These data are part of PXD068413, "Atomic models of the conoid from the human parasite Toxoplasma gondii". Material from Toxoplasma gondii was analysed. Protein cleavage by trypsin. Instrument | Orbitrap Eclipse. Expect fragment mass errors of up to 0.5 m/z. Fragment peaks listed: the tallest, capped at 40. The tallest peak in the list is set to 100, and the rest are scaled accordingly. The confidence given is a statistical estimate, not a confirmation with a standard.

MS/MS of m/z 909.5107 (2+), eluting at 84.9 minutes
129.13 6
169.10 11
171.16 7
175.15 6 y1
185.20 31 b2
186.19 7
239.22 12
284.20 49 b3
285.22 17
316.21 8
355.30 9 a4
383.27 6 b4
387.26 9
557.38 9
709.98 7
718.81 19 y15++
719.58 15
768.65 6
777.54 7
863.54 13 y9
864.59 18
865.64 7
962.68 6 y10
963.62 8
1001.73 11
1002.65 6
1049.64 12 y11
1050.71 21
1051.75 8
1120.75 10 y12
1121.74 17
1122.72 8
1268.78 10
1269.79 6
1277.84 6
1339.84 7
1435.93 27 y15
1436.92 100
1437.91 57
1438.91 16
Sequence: LAVVPAFASVSSSAVSGLR
Chance of being right: 0.90
Could also be: none
Molecular formula: C81H136N22O25; Share of listed intensity explained: 31%; Cleavages seen: 8 of 18; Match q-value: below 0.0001; Source protein: Apicomplexan specific, related protein (TGME49_223790, S8G5H2); Location: 622-640; Measured neutral mass: 1817.007 Da; Residues the ladder does not order: L1-A2, P5-F7, S11-L18